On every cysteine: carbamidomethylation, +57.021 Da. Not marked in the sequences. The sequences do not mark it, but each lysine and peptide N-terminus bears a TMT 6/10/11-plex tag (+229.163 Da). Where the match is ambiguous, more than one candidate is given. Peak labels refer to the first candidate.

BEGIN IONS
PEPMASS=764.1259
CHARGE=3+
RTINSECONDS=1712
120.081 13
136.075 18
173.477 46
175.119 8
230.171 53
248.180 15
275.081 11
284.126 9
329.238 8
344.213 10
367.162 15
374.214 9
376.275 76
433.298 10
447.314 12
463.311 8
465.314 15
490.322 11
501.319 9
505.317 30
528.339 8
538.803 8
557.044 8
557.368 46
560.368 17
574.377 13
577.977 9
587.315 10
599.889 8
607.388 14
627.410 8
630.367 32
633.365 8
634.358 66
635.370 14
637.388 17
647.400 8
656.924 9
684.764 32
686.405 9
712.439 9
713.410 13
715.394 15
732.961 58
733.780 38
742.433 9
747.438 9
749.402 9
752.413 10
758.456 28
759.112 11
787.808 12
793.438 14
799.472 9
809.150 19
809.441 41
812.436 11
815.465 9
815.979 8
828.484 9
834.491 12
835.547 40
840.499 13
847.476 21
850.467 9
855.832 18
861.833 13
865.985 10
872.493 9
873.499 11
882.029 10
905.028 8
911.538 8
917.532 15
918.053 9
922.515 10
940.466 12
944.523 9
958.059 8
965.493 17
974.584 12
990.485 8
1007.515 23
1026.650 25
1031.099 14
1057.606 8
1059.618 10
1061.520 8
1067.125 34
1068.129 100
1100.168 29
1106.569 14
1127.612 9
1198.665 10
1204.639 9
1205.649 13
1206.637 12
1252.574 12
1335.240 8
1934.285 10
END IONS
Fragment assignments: y1 376.275 | y2 447.314 | y6^2 574.377 | y12^2 882.029 | y13^2 917.532 | b1 344.213 | b3 528.339 | b5 686.405 | b6 799.472 | b11^2 815.465 | b12^2 865.985 | b13^2 922.515 | b14^2 958.059 | y12-17^2 873.499 | b10-17^2 742.433 | precursor-17^3 758.456 | cleaved tag 230.171
Suggested sequence: NIASALQSEKETLAK (confidence 90%)
Precursor error: +2.0 ppm
Intensity explained: 18%
Cleavages seen: 10 of 14
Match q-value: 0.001
Probable co-eluting peptide: GTLEYGDATDVMGDFNK, 3+, precursor 764.38. Ions: y2 490.322 | b4 630.367 | y3 637.388 | y4 752.413 | y5 809.441

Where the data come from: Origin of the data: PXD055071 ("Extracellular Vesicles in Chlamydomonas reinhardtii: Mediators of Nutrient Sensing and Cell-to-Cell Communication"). Biological source: Chlamydomonas reinhardtii. Proteins were proteolysed with trypsin. MS2 spectra: HCD, acquired on Orbitrap Fusion.